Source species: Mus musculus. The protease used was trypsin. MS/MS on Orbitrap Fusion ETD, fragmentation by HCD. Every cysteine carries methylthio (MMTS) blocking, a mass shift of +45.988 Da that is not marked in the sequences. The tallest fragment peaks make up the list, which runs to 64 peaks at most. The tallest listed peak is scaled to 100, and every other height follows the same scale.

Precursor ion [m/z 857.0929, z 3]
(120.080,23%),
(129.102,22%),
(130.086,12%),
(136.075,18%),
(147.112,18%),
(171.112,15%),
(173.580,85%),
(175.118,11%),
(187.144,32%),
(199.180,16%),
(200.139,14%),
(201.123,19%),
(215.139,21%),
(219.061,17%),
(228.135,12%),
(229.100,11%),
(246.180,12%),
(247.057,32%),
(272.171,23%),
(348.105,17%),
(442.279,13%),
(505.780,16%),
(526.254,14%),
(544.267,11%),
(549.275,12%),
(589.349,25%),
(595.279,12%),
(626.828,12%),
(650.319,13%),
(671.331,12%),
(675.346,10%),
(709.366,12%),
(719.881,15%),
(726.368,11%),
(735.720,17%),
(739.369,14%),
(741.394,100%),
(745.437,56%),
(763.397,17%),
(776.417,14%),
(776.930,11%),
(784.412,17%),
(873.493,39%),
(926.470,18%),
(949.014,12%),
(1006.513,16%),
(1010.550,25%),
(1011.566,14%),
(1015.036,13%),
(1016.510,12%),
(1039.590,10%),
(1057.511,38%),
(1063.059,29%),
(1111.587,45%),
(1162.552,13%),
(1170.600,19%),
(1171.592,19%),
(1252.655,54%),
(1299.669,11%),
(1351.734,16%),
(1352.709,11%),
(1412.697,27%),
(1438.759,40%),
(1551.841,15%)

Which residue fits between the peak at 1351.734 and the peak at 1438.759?
gap=87.025; residue=serine (S); residue mass=87.032

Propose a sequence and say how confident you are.
CPTPPMMTLISVGGQHQGVFGLPR
Chance of being right: 90%

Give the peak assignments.
175.118 y1 +R, 272.171 y2 +P, 442.279 y4 +GL, 589.349 y5 +F, 745.437 y7 +GV, 873.493 y8 +Q, 1010.550 y9 +H, 505.780 y9 2+, 1252.655 y12 +GGQ, 626.828 y12 2+, 1351.734 y13 +V, 1438.759 y14 +S, 719.881 y14 2+, 1551.841 y15 +I, 776.417 y15 2+, 949.014 y18 2+ +MTL, 1063.059 y20 2+ +PM, 1111.587 y21 2+ +P, 741.394 y21 3+, 247.057 b2 +CP, 348.105 b3 +T, 219.061 a2, 171.112 internal GL, 187.144 internal TL-CO, 201.123 internal IS, 215.139 internal TL, 229.100 internal PM, 120.080 imm. F